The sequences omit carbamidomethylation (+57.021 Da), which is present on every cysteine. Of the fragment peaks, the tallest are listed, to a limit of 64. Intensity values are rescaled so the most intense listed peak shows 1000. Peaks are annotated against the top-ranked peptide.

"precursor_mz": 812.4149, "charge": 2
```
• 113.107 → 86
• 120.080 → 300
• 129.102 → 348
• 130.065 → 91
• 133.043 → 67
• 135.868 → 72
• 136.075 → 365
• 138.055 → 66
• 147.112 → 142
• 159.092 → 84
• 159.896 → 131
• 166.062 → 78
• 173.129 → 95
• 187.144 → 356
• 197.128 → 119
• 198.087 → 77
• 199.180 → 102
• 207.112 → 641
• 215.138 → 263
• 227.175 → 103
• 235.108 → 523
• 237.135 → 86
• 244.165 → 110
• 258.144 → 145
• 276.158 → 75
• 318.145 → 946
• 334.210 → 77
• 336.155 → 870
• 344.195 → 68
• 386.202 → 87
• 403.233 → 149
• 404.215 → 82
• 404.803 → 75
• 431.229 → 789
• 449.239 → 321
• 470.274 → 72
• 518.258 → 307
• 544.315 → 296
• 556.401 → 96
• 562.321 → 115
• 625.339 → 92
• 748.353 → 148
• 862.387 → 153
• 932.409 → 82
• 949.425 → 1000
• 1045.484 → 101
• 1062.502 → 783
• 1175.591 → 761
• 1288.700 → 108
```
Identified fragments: 120.080 is immonium F, 129.102 is y1-H2O, 147.112 is y1, 187.144 is int. TI-CO, 197.128 is int. TI-H2O, 199.180 is int. IL-CO, 207.112 is a2, 215.138 is int. TI, 227.175 is int. IL, 235.108 is b2, 258.144 is y2-H2O, 276.158 is y2, 318.145 is b3-H2O, 336.155 is b3, 386.202 is y3-H2O, 404.215 is y3, 431.229 is b4-H2O, 449.239 is b4, 518.258 is y4, 544.315 is b5-H2O, 562.321 is b5, 748.353 is y6, 862.387 is y7, 932.409 is y8-NH3, 949.425 is y8, 1045.484 is y9-NH3, 1062.502 is y9, 1175.591 is y10
Candidate: SFTILLSNTENQEK, 0.99
Chemical formula: C70H114N18O26
Precursor error: +0.0 ppm
Bond coverage: 11 of 13
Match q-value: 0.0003
Source protein: Desmocollin-2 (DSC2, Q02487)
Position in protein: 93-106
Measured neutral mass: 1622.815 Da

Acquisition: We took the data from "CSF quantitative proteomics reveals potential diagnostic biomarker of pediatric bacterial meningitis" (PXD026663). Sample organism: Homo sapiens. Conditions of this sample: material: cerebrospinal fluid. The digest was prepared with trypsin. MS instrument: Q Exactive. Where isotope peaks gave a fragment's charge, it was converted to its singly charged m/z.